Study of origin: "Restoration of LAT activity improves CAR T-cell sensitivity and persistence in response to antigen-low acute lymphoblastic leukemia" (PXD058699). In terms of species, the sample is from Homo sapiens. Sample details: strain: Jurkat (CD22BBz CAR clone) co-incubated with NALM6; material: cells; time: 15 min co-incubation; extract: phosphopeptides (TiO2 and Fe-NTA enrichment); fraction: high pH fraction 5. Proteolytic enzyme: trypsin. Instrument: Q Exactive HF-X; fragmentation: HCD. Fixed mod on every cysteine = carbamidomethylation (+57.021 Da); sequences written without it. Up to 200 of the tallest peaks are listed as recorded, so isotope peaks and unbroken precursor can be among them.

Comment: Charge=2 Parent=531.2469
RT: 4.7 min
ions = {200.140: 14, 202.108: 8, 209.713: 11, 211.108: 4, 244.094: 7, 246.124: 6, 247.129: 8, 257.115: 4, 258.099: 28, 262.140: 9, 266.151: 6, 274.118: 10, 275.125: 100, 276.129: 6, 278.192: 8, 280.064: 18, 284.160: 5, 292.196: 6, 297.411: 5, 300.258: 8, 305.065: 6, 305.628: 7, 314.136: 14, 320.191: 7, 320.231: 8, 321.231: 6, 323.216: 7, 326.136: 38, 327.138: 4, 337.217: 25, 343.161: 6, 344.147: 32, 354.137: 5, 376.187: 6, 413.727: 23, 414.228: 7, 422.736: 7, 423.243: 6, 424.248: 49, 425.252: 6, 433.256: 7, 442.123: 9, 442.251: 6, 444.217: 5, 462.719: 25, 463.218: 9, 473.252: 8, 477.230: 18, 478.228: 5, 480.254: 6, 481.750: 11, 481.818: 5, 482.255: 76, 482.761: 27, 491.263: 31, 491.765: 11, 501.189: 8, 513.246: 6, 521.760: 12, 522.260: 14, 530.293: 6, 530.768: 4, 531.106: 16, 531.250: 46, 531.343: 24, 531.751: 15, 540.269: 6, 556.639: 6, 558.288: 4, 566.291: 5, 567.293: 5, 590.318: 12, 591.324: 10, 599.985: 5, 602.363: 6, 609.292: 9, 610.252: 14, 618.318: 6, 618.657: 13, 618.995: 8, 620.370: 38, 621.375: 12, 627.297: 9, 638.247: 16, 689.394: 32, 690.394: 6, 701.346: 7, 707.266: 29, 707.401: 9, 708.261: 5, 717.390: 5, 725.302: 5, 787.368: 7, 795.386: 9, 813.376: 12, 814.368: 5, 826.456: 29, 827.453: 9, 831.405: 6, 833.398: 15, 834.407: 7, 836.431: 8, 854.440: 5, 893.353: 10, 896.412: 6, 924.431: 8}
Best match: HHS[+79.9663]PVSWK[+4.0251], almost certain
Modifications: phosphorylation on S3 and a SILAC label on K8; Calculated monoisotopic mass: 1060.4793 Da; Precursor error: -0.1 ppm; Explained intensity: 56%; From protein: DNA dC->dU-editing enzyme APOBEC-3F (APOBEC3F, Q8IUX4); Residues: 227-234; Taxon: Homo sapiens; Order not fixed by the main ion series: P4-V5, W7-K8
Interpreted peaks: 337.217 (y2), 424.248 (y3), 620.370 (y5), 787.368 (y6), 924.431 (y7), 462.719 (y7++), 275.125 (b2), 442.123 (b3), 638.247 (b5), 320.191 (y2-NH3), 602.363 (y5-H2O), 689.394 (y6-H3PO4), 826.456 (y7-H3PO4), 413.727 (y7-H3PO4++), 257.115 (b2-H2O), 344.147 (b3-H3PO4), 540.269 (b5-H3PO4), 627.297 (b6-H3PO4), 707.266 (b6-H2O), 354.137 (b6-H2O++), 813.376 (b7-H3PO4), 893.353 (b7-H2O), 247.129 (a2), 610.252 (a5), 482.255 (prec-H3PO4++), 531.250 (prec++), 246.124 (int. SW-CO), 266.151 (int. PVS-H2O), 274.118 (int. SW), 284.160 (int. PVS), 305.065 (int. HS[+79.9663]), 501.189 (int. HS[+79.9663]PV), 276.129 (b2 iso1), 414.228 (y7-H3PO4++ iso1), 425.252 (y3 iso1), 463.218 (y7++ iso1), 482.761 (prec-H3PO4++ iso1), 531.751 (prec++ iso1), 621.375 (y5 iso1), 690.394 (y6-H3PO4 iso1), 827.453 (y7-H3PO4 iso1)